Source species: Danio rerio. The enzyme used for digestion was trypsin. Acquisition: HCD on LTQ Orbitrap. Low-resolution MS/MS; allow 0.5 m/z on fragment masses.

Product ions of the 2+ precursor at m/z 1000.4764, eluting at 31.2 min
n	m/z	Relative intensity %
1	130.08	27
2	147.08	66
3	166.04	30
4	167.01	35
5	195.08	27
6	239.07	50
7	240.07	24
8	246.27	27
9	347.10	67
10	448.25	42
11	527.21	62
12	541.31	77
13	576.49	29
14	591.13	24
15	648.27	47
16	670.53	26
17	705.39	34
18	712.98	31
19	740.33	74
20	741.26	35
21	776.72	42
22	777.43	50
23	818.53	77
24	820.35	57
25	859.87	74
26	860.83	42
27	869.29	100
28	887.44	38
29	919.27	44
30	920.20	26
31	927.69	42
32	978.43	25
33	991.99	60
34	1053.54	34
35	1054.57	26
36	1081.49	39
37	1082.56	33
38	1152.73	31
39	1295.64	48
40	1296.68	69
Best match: HTTERDFH(+57.02)VDEQTTVK
Reliability: fairly high
PTMs: carbamidomethylation on H8
Formula: C84H130N26O31
Monoisotopic mass: 1998.9395 Da
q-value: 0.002
Species: Bos taurus
Order taken from the database: H1-T2, T3-D6
Matched peaks: b7-H2O 869.29 | b8^2 541.31 | b6 740.33 | y3 347.10 | y1 147.08 | y7 820.35 | b2 239.07 | b10 1295.64 | b10^2 648.27 | y8 919.27 | y4 448.25 | b8 1081.49 | b7 887.44 | b6 isotope 741.26 | y6 705.39 | b8 isotope 1082.56 | b11^2 712.98 | y5 576.49 | y2 246.27 | y1-NH3 130.08 | y8 isotope 920.20 | b9^2 591.13